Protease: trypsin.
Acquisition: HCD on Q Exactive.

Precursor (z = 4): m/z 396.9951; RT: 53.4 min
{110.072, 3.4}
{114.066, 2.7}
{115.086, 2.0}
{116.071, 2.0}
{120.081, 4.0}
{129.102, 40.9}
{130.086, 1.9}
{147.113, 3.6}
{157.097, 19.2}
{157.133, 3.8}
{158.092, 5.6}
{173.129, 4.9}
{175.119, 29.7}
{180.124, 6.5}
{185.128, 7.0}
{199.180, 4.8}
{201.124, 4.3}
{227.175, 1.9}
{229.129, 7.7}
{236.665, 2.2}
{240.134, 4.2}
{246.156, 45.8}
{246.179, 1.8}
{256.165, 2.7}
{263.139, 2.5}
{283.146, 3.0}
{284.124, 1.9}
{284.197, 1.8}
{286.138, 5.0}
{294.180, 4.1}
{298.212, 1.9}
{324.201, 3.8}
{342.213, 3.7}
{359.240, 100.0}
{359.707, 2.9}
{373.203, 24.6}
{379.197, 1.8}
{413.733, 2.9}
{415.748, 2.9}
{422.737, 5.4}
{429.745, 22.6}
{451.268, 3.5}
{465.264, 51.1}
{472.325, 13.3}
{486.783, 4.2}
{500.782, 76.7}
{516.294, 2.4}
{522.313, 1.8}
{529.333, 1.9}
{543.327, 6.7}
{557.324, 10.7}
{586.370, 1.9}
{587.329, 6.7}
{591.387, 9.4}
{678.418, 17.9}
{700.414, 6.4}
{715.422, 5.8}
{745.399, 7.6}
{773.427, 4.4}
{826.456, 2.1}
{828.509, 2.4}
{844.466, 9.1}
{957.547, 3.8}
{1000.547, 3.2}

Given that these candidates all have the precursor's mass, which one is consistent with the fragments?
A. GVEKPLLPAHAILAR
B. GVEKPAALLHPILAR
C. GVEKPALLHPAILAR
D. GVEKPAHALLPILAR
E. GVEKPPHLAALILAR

Answer: E
Match counts for b and y ions: 10 for A, 10 for B, 10 for C, 10 for D and 15 for E.

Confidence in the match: 0.99
Fragment matches:
mz,ion
110.07,immonium H
129.10,a2
157.10,b2
157.13,int(LA-CO)
158.09,y1-NH3
175.12,y1
180.12,y3^2+
185.13,int(LA)
199.18,int(LI-CO)
227.18,int(LI)
229.13,y2-NH3
236.67,y4^2+
246.16,y2
256.17,int(LAA)
286.14,b3
298.21,int(ALI)
342.21,y3-NH3
359.24,y3
373.20,b7^2+
429.75,b8^2+
465.26,b9^2+
472.33,y4
500.78,b10^2+
516.29,int(PPHLA)
529.33,y10-NH3^2+
557.32,b11^2+
586.37,y11^2+
587.33,int(PPHLAA)
745.40,b7